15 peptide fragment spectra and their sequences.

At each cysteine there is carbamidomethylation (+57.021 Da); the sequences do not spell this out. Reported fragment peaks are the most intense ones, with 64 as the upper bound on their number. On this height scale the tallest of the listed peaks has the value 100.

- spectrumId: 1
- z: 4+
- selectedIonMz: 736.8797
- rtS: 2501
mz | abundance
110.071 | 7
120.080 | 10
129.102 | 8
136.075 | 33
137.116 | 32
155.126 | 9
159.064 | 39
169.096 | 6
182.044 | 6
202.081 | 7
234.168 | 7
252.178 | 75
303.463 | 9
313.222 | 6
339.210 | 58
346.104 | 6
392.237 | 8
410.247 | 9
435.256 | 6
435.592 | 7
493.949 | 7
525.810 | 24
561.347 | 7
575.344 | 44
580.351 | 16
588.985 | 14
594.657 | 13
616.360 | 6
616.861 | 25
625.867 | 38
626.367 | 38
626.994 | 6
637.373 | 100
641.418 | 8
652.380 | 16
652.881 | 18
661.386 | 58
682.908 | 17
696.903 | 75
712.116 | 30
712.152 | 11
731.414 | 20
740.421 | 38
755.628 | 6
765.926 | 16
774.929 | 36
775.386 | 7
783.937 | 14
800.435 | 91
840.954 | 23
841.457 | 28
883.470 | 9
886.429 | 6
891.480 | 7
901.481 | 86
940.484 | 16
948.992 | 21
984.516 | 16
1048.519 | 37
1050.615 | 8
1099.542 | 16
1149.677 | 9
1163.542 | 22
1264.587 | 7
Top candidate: [Acetyl]-KPSALGGYTMDTNSSAATVAPSGPIRQPK [90%]
Chemical formula: C126H206N36O43S
Explained intensity: 48%
Order not shown by the fragments: K1-M10, A20-P24, I25-K29
Assignments: {"696.903": "y14++", "661.386": "y13++", "575.344": "y11++", "626.367": "y12++ isotope", "740.421": "y15++", "625.867": "y12++", "1048.519": "b10", "774.929": "y16-H2O++", "136.075": "imm. Y", "841.457": "y17++ isotope", "616.861": "y12-H2O++", "525.810": "y10++", "840.954": "y17++", "1163.542": "b11", "948.992": "y19++", "731.414": "y15-H2O++", "652.881": "y13-H2O++ isotope", "940.484": "y19-NH3++", "652.380": "y13-H2O++", "783.937": "y16++", "594.657": "y18+++", "1149.677": "y11", "1050.615": "y10", "129.102": "y1-H2O", "641.418": "y5", "493.949": "y15+++", "1264.587": "b12", "202.081": "int NS", "891.480": "y18++", "169.096": "b3-H2O++"}

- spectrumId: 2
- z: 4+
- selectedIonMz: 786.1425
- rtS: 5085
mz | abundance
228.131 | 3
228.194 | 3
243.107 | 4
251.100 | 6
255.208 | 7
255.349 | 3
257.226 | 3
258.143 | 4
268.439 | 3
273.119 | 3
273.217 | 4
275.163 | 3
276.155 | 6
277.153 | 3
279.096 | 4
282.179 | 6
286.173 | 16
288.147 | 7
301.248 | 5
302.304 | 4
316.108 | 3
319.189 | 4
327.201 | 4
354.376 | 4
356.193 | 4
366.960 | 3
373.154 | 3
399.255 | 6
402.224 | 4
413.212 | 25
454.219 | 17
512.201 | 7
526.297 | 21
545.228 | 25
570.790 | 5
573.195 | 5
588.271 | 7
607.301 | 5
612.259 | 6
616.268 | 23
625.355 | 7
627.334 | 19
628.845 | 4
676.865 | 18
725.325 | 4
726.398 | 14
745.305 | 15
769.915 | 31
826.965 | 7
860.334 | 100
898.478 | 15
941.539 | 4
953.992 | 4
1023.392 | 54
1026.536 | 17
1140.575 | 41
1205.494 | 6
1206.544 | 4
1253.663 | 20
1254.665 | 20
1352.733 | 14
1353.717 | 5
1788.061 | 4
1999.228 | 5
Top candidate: [Acetyl]-PEAKRMPCAEDYLSVVLNQLCVLHEK [90%]
Chemical formula: C136H221N37O42S3
Explained intensity: 48%
Order not shown by the fragments: P1-L13, L20-C21, E25-K26
Assignments: {"1140.575": "y9", "769.915": "y13++", "413.212": "y3", "545.228": "int RMPC", "526.297": "y4", "1254.665": "y10 isotope", "1253.663": "y10", "627.334": "y10++", "676.865": "y11++", "1026.536": "y8", "286.173": "int SVV", "898.478": "y7", "726.398": "y12++", "1352.733": "y11", "625.355": "y5", "251.100": "b2-H2O", "276.155": "y2", "399.255": "int LSVV", "573.195": "int PCAED", "570.790": "y9++", "258.143": "y2-H2O", "327.201": "int VLN", "356.193": "int LNQ"}

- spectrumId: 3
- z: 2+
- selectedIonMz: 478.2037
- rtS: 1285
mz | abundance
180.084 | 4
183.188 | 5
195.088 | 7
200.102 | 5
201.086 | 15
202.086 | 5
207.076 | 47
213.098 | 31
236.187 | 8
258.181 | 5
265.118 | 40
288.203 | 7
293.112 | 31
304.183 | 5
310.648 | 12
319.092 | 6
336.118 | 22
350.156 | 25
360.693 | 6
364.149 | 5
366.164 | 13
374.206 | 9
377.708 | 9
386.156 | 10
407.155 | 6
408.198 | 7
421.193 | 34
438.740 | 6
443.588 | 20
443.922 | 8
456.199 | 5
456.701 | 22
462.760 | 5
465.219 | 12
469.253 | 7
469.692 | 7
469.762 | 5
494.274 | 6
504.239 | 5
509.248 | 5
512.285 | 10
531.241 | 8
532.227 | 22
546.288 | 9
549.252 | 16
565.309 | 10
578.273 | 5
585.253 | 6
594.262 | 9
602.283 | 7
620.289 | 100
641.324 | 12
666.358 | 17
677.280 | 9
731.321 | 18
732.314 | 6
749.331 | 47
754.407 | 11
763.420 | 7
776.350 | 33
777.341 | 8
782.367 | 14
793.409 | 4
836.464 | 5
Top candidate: [Carbamyl]-YEAQAHGH [99%]
Chemical formula: C40H54N14O14
Explained intensity: 49%
Order not shown by the fragments: G7-H8
Assignments: {"620.289": "y6", "749.331": "y7", "207.076": "b1", "421.193": "y4", "213.098": "y2", "350.156": "y3", "532.227": "y5-NH3", "336.118": "b2", "731.321": "y7-H2O", "549.252": "y5", "201.086": "int EA", "366.164": "y7-H2O++", "310.648": "y6++", "195.088": "y2-H2O", "408.198": "int AQAH", "469.692": "precursor-NH3++", "407.155": "b3", "200.102": "int AQ"}

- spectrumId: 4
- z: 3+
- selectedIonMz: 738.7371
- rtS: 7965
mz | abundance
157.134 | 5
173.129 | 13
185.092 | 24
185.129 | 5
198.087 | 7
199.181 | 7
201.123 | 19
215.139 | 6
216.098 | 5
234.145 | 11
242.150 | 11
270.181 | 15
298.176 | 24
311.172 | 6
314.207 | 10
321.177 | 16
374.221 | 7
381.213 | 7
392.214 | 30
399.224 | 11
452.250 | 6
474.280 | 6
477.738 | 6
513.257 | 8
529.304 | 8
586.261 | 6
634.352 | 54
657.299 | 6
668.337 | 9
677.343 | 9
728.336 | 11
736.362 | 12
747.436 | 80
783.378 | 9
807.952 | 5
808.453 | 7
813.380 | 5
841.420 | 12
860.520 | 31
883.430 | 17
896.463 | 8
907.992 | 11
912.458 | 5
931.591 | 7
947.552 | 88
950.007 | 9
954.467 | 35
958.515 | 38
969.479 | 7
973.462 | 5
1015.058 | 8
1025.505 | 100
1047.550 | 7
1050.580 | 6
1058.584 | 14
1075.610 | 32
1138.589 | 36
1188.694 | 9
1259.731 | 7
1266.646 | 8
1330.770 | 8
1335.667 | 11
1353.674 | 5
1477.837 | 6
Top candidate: [Acetyl]-AALTAEHFAALQSLLKASSKD [90%]
Chemical formula: C98H160N26O32
Explained intensity: 37%
Order not shown by the fragments: A1-A2, A5-H7, L14-D21
Assignments: {"1025.505": "b10", "1138.589": "b11", "954.467": "b9", "185.092": "b2", "298.176": "b3", "883.430": "b8", "270.181": "a3", "1058.584": "y10-H2O", "736.362": "b7", "399.224": "b4", "1335.667": "b13-H2O", "314.207": "int SLL", "677.343": "b13++", "668.337": "b13-H2O++", "950.007": "y18-H2O++", "1266.646": "b12", "513.257": "b10++", "381.213": "b4-H2O", "452.250": "b5-H2O", "477.738": "b9++", "1353.674": "b13"}

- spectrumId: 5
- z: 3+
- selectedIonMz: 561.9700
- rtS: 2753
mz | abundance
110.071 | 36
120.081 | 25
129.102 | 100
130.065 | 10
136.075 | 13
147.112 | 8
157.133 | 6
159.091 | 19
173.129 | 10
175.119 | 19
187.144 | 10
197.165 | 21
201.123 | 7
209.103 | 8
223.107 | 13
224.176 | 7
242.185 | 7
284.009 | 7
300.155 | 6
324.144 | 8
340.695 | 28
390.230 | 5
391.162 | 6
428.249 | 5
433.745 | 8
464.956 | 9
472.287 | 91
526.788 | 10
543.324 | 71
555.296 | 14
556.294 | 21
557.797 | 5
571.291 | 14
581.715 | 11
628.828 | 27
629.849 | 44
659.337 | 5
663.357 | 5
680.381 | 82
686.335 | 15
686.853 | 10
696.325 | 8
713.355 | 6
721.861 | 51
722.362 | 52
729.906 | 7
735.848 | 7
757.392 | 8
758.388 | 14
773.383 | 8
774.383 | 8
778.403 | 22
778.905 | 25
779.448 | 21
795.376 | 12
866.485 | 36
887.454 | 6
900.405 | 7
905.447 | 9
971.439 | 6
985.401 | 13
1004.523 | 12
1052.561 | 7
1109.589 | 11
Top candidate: KIADFGWSVHAPSLR [99%]
Chemical formula: C78H118N22O20
Explained intensity: 68%
Order not shown by the fragments: P12-L14
Assignments: {"472.287": "y4", "680.381": "y6", "543.324": "y5", "722.362": "y13++ isotope", "721.861": "y13++", "866.485": "y8", "110.071": "imm. H", "340.695": "y6++", "628.828": "y11++", "120.081": "imm. F", "778.905": "y14++ isotope", "778.403": "y14++", "556.294": "precursor-NH3+++", "779.448": "y7", "175.119": "y1", "159.091": "imm. W", "686.335": "y12++", "555.296": "y10++", "571.291": "b10++", "1004.523": "b9", "1109.589": "y10", "526.788": "y9++", "173.129": "int SL-CO", "905.447": "b8", "433.745": "y8++", "209.103": "int HA", "242.185": "b2", "224.176": "b2-H2O", "201.123": "int SL", "1052.561": "y9", "713.355": "y13-NH3++", "300.155": "int IAD", "391.162": "int ADFG", "390.230": "y7++", "663.357": "y6-NH3", "428.249": "b4"}

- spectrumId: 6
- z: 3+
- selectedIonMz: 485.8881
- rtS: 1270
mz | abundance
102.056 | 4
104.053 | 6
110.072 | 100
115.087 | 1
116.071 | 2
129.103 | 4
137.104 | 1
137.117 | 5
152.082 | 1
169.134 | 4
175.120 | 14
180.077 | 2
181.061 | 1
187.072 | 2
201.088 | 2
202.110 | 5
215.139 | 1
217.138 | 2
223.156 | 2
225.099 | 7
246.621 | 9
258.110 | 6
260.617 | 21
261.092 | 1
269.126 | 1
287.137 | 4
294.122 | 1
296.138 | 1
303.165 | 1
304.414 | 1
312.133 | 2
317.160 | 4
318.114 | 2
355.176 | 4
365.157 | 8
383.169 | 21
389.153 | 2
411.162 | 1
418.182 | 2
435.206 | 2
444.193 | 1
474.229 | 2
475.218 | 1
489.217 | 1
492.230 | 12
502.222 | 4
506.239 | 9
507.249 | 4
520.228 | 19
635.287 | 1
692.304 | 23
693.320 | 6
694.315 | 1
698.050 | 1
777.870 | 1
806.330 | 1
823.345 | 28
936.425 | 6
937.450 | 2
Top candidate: HSSAHIMGEAMER [99%]
Chemical formula: C58H94N20O20S2
Explained intensity: 83%
Order not shown by the fragments: H1-S2, M11-E12
Assignments: {"110.072": "imm. H", "823.345": "y7", "692.304": "y6", "260.617": "b5++", "383.169": "b4", "520.228": "b5", "175.120": "y1", "492.230": "a5", "506.239": "y4", "365.157": "b4-H2O", "225.099": "b2", "936.425": "y8", "104.053": "imm. M", "258.110": "int GEA", "502.222": "b5-H2O", "287.137": "y2-NH3", "102.056": "imm. E", "355.176": "a4", "317.160": "b6++", "389.153": "int MGEA", "312.133": "b3", "435.206": "y3", "187.072": "int GE", "318.114": "int MGE", "418.182": "y3-NH3", "201.088": "int EA", "296.138": "int SAH", "294.122": "b3-H2O", "635.287": "y5", "489.217": "y4-NH3", "261.092": "int ME"}

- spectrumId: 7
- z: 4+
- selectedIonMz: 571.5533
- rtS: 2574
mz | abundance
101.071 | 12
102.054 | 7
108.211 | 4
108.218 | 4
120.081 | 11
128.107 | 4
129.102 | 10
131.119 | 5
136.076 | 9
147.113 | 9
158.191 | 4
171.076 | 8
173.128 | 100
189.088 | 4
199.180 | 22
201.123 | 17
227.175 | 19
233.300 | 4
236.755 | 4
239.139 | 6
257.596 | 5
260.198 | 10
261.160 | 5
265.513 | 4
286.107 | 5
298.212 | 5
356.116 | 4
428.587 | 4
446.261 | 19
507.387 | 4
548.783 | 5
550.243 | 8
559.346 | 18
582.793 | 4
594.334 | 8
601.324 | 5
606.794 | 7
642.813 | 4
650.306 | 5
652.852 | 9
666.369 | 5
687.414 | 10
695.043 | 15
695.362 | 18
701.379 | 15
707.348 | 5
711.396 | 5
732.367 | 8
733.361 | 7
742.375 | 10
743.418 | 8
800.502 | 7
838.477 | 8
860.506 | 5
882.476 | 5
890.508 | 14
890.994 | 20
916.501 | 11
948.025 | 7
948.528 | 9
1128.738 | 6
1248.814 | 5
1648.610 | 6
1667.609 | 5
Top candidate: TVSTDPEHRFELALQLGELK [90%]
Chemical formula: C101H163N27O33
Explained intensity: 51%
Order not shown by the fragments: T1-V2, S3-T4, P6-E11, L12-A13, G17-E18
Assignments: {"173.128": "a2", "446.261": "y4", "559.346": "y5", "201.123": "b2", "695.043": "y18+++", "890.508": "y15++", "101.071": "imm. Q", "120.081": "imm. F", "742.375": "b13++", "260.198": "y2", "129.102": "y1-H2O", "687.414": "y6", "948.528": "y16++ isotope", "147.113": "y1", "171.076": "int ST-H2O", "733.361": "b13-H2O++", "800.502": "y7", "948.025": "y16++", "102.054": "imm. E", "650.306": "b11++", "298.212": "int LAL", "189.088": "int ST"}

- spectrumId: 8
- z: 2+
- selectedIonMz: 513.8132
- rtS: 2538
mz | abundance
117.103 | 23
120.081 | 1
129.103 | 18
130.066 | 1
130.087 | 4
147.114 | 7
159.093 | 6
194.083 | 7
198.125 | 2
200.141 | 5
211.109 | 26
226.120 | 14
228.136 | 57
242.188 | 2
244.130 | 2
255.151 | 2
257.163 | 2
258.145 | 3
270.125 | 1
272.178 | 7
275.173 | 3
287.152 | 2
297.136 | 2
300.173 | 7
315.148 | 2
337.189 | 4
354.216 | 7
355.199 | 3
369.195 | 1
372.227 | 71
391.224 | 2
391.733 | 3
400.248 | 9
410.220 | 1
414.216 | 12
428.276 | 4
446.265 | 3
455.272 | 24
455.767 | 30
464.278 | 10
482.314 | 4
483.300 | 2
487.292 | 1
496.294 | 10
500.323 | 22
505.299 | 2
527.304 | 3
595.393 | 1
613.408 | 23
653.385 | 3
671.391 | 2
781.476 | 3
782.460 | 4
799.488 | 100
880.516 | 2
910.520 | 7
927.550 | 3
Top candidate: VQWLKPQK [99%]
Chemical formula: C49H79N13O11
Explained intensity: 83%
Order not shown by the fragments: none
Assignments: {"799.488": "y6", "372.227": "y3", "228.136": "b2", "455.767": "y7-NH3++", "211.109": "b2-NH3", "613.408": "y5", "500.323": "y4", "129.103": "y1-H2O", "226.120": "int PQ", "414.216": "b3", "464.278": "y7++", "400.248": "y6++", "910.520": "y7-NH3", "272.178": "int WL-CO", "300.173": "int WL", "147.114": "y1", "354.216": "y3-H2O", "159.093": "imm. W", "200.141": "a2", "782.460": "y6-NH3", "130.087": "y1-NH3", "482.314": "y4-H2O", "927.550": "y7", "527.304": "b4", "355.199": "y3-NH3", "258.145": "y2-NH3", "275.173": "y2", "391.733": "y6-NH3++", "242.188": "int LK", "315.148": "int QW", "483.300": "y4-NH3", "505.299": "precursor-NH3++", "880.516": "b7", "257.163": "y2-H2O", "287.152": "int QW-CO", "198.125": "int PQ-CO"}

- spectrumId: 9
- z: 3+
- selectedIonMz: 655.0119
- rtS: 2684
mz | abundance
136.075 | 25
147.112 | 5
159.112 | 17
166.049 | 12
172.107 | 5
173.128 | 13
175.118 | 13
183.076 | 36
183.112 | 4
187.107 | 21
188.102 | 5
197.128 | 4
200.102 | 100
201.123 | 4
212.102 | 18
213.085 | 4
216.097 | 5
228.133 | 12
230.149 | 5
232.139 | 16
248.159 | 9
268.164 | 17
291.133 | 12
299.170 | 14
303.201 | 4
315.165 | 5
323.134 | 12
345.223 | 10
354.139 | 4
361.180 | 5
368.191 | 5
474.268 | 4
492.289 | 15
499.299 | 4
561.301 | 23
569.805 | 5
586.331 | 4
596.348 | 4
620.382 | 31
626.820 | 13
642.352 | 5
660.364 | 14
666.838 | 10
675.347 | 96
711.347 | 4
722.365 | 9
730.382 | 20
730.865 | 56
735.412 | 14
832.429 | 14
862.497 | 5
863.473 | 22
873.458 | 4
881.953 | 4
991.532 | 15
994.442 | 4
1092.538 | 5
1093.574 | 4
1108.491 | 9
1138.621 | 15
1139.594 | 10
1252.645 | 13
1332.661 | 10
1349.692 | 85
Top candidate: AQVSVQPNFQQDKFLGR as its M+1 isotope [90%]
Chemical formula: C87H136N26O26
Explained intensity: 74%
Order not shown by the fragments: A1-Q2, S4-Q6
Assignments: {"200.102": "b2", "675.347": "y11++", "1349.692": "y11", "730.865": "y12-NH3++", "183.076": "b2-NH3", "620.382": "y5", "561.301": "y9-NH3++", "863.473": "y7", "187.107": "int VS", "730.382": "y12-H2O++", "212.102": "int PN", "159.112": "int VS-CO", "232.139": "y2", "991.532": "y8", "492.289": "y4", "299.170": "b3", "832.429": "y14++", "735.412": "y6", "1252.645": "y10", "626.820": "y10++", "175.118": "y1", "228.133": "int QV", "1332.661": "y11-NH3", "666.838": "y11-NH3++", "345.223": "y3", "315.165": "int QVS", "569.805": "y9++", "172.107": "a2", "368.191": "b4-H2O", "873.458": "y15-NH3++", "881.953": "y15++"}

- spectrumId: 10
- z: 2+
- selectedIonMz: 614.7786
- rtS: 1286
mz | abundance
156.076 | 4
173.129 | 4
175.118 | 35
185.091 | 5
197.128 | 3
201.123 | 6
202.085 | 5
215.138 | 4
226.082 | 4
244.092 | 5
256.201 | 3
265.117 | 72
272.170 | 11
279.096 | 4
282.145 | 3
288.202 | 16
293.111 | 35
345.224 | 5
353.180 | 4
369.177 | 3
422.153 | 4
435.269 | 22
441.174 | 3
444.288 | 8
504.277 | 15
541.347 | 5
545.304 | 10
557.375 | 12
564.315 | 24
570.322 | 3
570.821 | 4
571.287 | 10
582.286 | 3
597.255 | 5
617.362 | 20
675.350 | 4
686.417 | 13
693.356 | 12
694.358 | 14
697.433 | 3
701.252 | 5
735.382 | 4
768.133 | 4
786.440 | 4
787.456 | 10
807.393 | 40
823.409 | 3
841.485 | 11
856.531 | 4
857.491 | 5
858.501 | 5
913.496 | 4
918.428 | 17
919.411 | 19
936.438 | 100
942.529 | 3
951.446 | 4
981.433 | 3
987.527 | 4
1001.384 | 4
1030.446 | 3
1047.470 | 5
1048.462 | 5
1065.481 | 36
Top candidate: YEENEEFLR [99%]
Chemical formula: C54H77N13O20
Explained intensity: 62%
Order not shown by the fragments: none
Assignments: {"936.438": "y7", "265.117": "a2", "807.393": "y6", "1065.481": "y8", "175.118": "y1", "293.111": "b2", "564.315": "y4", "435.269": "y3", "919.411": "y7-NH3", "918.428": "y7-H2O", "288.202": "y2", "693.356": "y5", "1048.462": "y8-NH3", "244.092": "int EN", "1047.470": "y8-H2O", "422.153": "b3", "675.350": "y5-H2O", "226.082": "int EN-H2O"}

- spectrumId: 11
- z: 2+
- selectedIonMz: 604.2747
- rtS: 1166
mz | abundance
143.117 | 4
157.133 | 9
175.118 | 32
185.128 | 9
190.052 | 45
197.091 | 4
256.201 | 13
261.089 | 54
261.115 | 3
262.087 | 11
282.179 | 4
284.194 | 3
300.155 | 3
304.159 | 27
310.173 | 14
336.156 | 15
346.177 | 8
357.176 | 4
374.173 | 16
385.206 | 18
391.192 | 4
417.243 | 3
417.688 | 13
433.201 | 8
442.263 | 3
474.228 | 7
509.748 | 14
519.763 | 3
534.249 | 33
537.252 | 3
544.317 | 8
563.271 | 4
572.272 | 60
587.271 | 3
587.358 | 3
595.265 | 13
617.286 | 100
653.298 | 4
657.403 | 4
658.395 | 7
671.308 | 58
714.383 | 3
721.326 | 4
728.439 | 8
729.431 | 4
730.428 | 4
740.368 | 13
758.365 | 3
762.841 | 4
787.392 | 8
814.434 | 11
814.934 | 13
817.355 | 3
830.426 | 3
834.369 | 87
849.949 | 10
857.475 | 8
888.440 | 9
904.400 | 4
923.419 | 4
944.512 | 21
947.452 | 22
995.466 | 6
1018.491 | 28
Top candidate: [Acetyl]-M[Oxidation]ALYHTEER [99%]
Chemical formula: C51H78N14O18S
Explained intensity: 62%
Order not shown by the fragments: none
Assignments: {"834.369": "y6", "572.272": "precursor-CH4SO++", "671.308": "y5", "261.089": "b2", "190.052": "b1", "534.249": "y4", "175.118": "y1", "1018.491": "y8", "304.159": "y2", "947.452": "y7", "374.173": "b3", "336.156": "y5++", "509.748": "y8++", "310.173": "b3-CH4SO", "417.688": "y6++", "595.265": "precursor-H2O++", "157.133": "int AL-CO", "185.128": "int AL", "346.177": "a3", "433.201": "y3", "474.228": "y7++", "197.091": "b2-CH4SO", "653.298": "y5-H2O"}

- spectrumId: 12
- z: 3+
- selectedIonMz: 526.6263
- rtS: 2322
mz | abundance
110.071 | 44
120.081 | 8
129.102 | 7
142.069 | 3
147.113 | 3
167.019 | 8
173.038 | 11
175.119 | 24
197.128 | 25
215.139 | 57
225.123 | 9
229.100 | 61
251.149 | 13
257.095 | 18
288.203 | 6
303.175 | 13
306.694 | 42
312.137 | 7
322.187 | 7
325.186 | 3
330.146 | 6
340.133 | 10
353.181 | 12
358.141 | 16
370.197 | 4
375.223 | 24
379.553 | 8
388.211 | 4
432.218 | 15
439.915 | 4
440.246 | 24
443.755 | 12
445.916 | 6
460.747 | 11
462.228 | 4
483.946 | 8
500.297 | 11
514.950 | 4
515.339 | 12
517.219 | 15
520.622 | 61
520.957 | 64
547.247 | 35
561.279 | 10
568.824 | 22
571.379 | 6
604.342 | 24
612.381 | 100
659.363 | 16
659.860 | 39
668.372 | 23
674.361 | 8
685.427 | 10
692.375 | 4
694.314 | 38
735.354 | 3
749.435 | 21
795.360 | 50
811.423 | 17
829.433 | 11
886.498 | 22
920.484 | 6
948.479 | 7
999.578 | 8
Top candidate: EIQAHLHHPNILR [99%]
Chemical formula: C70H112N24O18
Explained intensity: 60%
Order not shown by the fragments: E1-I2, P9-I11
Assignments: {"612.381": "y5", "520.957": "precursor-H2O+++ isotope", "520.622": "precursor-H2O+++", "215.139": "a2", "110.071": "imm. H", "306.694": "y5++", "659.860": "y11-NH3++", "604.342": "y10++", "175.119": "y1", "375.223": "y6++", "668.372": "y11++", "568.824": "y9++", "886.498": "y7", "749.435": "y6", "811.423": "b7-H2O", "251.149": "int HL", "353.181": "b3-H2O", "443.755": "y7++", "500.297": "y8++", "829.433": "b7", "561.279": "b5-H2O", "225.123": "b2-H2O", "674.361": "b6-H2O", "999.578": "y8", "948.479": "b8-H2O", "322.187": "int AHL", "445.916": "y11+++", "288.203": "y2", "692.375": "b6", "388.211": "int HLH", "325.186": "int PNI"}

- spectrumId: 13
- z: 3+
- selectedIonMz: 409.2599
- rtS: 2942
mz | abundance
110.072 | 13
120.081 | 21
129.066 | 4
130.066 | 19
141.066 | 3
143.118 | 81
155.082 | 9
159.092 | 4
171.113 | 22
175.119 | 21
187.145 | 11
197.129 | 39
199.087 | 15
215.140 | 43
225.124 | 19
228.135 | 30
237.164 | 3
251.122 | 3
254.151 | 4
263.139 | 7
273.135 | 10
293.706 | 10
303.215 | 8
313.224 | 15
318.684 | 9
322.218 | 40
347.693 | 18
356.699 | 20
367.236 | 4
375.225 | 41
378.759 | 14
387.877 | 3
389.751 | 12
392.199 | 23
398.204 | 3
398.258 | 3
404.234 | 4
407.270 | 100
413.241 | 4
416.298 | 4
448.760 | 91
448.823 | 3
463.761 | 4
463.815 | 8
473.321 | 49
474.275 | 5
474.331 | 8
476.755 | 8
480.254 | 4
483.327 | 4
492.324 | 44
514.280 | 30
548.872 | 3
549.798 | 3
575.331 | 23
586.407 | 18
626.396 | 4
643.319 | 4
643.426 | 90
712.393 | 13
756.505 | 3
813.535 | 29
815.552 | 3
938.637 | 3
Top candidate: [Acetyl]-SLGLGLGLGLRK [99%]
Chemical formula: C55H100N16O15
Explained intensity: 54%
Order not shown by the fragments: R11-K12
Assignments: {"407.270": "y8++", "643.426": "y6", "143.118": "int LG-CO", "473.321": "y4", "492.324": "y10++", "215.140": "a2", "322.218": "y6++", "228.135": "int GLG", "813.535": "y8", "171.113": "int LG", "225.124": "b2-H2O", "586.407": "y5", "378.759": "y7++", "293.706": "y5++", "463.815": "y9++", "303.215": "y2", "416.298": "y3", "413.241": "b4", "626.396": "y6-NH3", "756.505": "y7", "237.164": "y4++", "548.872": "y11++"}

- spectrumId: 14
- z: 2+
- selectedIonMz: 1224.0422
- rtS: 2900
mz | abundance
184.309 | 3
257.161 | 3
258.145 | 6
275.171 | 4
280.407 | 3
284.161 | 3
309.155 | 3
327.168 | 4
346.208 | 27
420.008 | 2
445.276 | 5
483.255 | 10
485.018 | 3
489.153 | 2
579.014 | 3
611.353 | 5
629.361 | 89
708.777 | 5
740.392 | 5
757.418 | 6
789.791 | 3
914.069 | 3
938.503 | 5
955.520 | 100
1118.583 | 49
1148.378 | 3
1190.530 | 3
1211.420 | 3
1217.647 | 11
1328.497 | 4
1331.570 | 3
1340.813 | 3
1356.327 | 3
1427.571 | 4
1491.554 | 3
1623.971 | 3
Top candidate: FCNMETGETCVYPTQPSVAQK [90%]
Chemical formula: C103H159N27O36S3
Explained intensity: 84%
Order not shown by the fragments: F1-C10, P13-T14, P16-S17, Q20-K21
Assignments: {"955.520": "y9", "629.361": "y6", "1118.583": "y10", "346.208": "y3", "1217.647": "y11", "483.255": "int PSVAQ", "258.145": "y2-NH3", "757.418": "y7", "740.392": "y7-NH3", "611.353": "y6-H2O", "445.276": "y4", "275.171": "y2", "327.168": "int PTQ", "309.155": "int PTQ-H2O", "257.161": "y2-H2O", "284.161": "int PSV"}

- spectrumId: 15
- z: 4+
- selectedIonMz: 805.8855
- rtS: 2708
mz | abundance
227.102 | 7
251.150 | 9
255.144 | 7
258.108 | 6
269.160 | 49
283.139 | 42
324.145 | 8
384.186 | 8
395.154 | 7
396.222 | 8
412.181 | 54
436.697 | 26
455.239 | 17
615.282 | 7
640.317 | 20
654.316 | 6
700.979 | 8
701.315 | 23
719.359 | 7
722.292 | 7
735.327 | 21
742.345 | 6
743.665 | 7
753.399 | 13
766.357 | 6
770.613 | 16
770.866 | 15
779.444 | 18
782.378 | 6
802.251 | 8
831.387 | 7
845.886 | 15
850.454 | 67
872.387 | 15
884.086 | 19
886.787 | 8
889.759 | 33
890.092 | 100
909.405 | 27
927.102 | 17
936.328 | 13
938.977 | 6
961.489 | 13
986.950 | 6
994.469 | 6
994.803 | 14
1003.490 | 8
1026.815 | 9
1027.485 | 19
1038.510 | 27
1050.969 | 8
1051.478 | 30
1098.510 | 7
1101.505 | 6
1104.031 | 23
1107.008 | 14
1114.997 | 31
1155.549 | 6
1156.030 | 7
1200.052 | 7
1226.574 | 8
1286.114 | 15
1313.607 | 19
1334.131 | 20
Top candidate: AAPGQEPPEHMAELQRNEQEQPLGQWHL [90%]
Chemical formula: C139H210N42O45S
Explained intensity: 50%
Order not shown by the fragments: G4-E6, P7-H10, A12-Q21, G24-Q25, H27-L28
Assignments: {"890.092": "y22+++ isotope", "850.454": "y7", "412.181": "int PGQE", "269.160": "y2", "283.139": "int PGQ", "889.759": "y22+++", "1038.510": "y17++", "1104.031": "y18++", "640.317": "y5", "1334.131": "y22++", "455.239": "y3", "994.803": "y25+++ isotope", "753.399": "y6", "961.489": "y8-NH3", "251.150": "y2-H2O", "1026.815": "y26+++", "396.222": "int QPLG", "719.359": "int PLGQWH", "994.469": "y25+++"}

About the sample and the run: Sample source (organism): Homo sapiens. MS/MS fragmentation: HCD.